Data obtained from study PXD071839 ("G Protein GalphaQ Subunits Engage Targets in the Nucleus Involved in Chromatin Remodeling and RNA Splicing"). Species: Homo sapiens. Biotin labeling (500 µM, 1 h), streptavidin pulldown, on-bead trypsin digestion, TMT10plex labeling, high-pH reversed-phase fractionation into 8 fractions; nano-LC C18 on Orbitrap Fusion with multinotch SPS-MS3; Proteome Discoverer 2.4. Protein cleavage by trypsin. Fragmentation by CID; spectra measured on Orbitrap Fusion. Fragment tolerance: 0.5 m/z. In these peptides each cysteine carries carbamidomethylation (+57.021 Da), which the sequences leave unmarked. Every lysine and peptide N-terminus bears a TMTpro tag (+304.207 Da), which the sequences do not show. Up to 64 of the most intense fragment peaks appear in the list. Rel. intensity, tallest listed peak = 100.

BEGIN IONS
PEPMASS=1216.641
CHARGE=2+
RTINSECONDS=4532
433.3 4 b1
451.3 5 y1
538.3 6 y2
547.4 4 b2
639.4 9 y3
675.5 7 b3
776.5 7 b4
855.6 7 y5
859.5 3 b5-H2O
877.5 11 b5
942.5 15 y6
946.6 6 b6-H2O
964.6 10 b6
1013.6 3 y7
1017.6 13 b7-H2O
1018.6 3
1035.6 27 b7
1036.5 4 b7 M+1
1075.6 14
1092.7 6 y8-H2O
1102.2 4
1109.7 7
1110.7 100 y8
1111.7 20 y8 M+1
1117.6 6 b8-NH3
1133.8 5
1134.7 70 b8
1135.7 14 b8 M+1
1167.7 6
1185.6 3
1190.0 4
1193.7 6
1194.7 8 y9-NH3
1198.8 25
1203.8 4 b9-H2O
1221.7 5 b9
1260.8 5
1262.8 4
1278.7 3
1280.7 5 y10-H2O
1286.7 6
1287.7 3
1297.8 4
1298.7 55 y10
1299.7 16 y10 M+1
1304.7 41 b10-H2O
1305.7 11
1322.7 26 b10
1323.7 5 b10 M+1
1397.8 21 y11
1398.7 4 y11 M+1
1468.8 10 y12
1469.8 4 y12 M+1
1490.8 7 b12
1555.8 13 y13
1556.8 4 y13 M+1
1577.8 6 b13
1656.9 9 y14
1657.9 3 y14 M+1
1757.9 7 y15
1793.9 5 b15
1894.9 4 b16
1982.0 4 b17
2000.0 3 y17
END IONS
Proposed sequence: QNQTTSAVSTPASSETSK
Certainty: very high, 99%
Other possibilities: none found
Mods: only the fixed ones
Formula: C88[13C]14H172N24[15N]4O39
Share of listed intensity explained: 85%
From protein: E3 SUMO-protein ligase RanBP2 (RANBP2, P49792)
Precursor neutral mass: 2431.267 Da